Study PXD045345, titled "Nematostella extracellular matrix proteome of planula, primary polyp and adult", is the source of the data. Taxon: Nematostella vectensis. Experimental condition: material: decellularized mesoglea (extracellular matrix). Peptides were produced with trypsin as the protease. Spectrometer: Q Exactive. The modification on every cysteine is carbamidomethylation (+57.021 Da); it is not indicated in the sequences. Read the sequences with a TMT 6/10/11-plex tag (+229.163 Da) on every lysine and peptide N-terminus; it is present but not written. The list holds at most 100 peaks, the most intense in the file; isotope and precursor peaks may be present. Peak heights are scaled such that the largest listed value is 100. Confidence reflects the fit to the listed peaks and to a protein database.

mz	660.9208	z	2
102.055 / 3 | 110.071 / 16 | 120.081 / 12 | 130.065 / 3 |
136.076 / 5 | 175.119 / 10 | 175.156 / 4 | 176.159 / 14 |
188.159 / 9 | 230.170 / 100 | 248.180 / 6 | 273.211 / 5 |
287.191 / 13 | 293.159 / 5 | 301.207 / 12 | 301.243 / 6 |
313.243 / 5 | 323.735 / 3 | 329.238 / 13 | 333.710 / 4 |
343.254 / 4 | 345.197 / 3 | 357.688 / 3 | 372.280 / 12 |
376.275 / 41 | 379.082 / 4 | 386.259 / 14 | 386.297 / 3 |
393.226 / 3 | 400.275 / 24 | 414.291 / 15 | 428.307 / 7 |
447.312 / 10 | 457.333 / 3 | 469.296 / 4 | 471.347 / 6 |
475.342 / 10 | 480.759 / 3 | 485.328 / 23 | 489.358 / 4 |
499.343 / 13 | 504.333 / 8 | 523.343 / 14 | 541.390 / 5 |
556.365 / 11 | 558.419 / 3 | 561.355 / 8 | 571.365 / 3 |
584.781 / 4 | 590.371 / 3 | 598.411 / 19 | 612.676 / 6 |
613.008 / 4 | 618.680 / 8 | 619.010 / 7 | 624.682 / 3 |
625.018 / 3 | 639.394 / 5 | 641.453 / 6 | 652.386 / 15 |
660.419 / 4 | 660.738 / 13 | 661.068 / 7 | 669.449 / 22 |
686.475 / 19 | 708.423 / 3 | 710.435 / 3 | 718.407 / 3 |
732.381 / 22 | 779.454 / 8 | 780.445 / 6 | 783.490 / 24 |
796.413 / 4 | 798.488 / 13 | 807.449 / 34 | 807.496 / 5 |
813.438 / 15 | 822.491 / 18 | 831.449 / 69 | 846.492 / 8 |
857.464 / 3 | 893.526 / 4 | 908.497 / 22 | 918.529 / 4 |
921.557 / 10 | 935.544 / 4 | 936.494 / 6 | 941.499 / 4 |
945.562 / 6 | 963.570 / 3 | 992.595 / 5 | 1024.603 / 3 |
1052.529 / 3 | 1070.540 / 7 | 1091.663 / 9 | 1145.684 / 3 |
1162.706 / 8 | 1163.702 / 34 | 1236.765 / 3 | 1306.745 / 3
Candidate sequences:
1) VVIW(+3.99)DVK (40%)
Ion assignments: 376.275 (y1), 475.342 (y2), 590.371 (y3), 780.445 (y4), 893.526 (y5), 992.595 (y6), 329.238 (b1), 428.307 (b2), 541.390 (b3), 846.492 (b5), 945.562 (b6), 457.333 (y2-H2O), 301.243 (a1), 230.170 (intact tag)